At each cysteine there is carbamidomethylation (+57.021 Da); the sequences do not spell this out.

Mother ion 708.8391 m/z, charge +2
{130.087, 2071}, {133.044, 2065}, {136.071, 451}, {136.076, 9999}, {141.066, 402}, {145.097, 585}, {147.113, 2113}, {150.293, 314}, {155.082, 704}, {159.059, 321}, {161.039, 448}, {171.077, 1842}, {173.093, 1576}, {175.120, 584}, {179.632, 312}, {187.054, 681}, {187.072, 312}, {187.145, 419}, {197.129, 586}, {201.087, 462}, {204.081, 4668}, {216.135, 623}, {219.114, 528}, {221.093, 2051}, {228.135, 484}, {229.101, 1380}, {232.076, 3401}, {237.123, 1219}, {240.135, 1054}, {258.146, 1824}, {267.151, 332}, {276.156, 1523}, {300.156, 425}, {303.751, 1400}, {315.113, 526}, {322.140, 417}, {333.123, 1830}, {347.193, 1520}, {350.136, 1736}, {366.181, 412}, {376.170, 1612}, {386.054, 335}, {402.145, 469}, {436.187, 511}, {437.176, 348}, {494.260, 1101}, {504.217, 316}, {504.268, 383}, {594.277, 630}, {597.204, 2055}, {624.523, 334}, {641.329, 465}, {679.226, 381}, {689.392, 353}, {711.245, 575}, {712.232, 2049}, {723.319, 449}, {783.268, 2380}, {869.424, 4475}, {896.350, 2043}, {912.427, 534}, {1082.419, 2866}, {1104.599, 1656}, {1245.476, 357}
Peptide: CATSKPMFFAEK (confidence 0.99)
Modifications: only the fixed ones | Formula: C63H97N15O18S2 | Mass error: +4.2 ppm | Matched intensity: 39% | Backbone bonds with an ion: 8 of 11 | Precursor neutral mass: 1415.664 Da | Order not fixed by the main ion series: C1-A2, S4-K5, P6-M7
Peak labels: [(204.081, "a2"), (869.424, "y7"), (232.076, "b2"), (147.113, "y1"), (130.087, "y1-NH3"), (133.044, "a1"), (333.123, "b3"), (258.146, "y2-H2O"), (376.170, "internal PMF"), (276.156, "y2"), (347.193, "y3"), (494.260, "y4"), (594.277, "internal PMFFA"), (315.113, "b3-H2O"), (402.145, "b4-H2O"), (641.329, "y5"), (723.319, "internal PMFFAE"), (366.181, "internal FFA"), (504.268, "internal KPMF")]

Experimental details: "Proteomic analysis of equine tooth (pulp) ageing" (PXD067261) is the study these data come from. Derived from Equus caballus. Sample details: material: dental pulp of cheek tooth; extract: guanidine hydrochloride extract. The proteins underwent trypsin digestion. Instrument of acquisition: Q Exactive HF.